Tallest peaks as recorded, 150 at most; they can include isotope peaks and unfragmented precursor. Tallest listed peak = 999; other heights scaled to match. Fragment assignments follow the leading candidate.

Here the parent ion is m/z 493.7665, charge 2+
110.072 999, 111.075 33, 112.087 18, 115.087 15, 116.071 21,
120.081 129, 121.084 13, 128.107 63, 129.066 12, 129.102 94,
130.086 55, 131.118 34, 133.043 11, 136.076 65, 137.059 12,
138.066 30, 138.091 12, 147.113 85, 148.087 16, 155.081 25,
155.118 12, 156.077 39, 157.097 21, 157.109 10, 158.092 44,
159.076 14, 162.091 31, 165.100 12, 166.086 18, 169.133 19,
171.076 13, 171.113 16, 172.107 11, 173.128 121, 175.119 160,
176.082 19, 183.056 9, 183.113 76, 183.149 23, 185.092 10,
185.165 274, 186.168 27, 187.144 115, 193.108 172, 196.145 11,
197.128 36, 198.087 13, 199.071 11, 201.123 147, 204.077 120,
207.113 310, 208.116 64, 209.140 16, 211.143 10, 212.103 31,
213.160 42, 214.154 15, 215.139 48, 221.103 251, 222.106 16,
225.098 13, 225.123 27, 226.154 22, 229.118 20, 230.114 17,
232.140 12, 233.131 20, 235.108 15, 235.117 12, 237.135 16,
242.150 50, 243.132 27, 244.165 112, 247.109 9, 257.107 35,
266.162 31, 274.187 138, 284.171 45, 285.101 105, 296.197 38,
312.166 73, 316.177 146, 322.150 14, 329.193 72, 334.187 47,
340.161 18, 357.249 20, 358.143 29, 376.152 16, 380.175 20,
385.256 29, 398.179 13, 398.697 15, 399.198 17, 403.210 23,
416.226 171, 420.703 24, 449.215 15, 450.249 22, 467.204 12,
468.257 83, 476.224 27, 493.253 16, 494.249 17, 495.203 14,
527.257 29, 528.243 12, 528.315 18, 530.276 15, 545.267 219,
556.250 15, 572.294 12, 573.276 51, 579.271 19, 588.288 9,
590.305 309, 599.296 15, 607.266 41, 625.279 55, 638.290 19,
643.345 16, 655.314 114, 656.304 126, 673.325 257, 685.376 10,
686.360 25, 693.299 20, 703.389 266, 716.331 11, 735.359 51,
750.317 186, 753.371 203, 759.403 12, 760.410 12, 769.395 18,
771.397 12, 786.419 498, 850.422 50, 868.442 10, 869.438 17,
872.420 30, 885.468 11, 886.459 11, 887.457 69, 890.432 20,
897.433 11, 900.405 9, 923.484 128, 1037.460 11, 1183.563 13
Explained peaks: 673.325: y6; 545.267: y5; 416.226: y4; 175.119: y1; 201.123: b2; 656.304: y6-NH3; 173.128: a2; 655.314: y6-H2O; 183.113: b2-H2O; 312.166: y3-NH3; 329.193: y3; 887.457: y8; 158.092: y1-NH3; 296.197: b3-H2O; 527.257: y5-H2O; 112.087: imm. R-NH3; 399.198: y4-NH3; 232.140: y2; 528.243: y5-NH3; 157.109: y1-H2O
First choice: VTIQESPGR (prob. 50%) / VTLQESPGR (prob. 50%)
Measured neutral mass: 985.518 Da

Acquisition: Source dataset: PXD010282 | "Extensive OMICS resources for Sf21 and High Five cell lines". The study covers Spodoptera frugiperda and Trichoplusia ni. The sample: strain: Sf21; material: cells; extract: tryptic peptides, high pH reversed-phase prefractionated; method: MaxQuant Andromeda peak list, HCD FTMS. Peptides were produced with trypsin as the protease. Note that fragments of known charge are reported as if singly charged.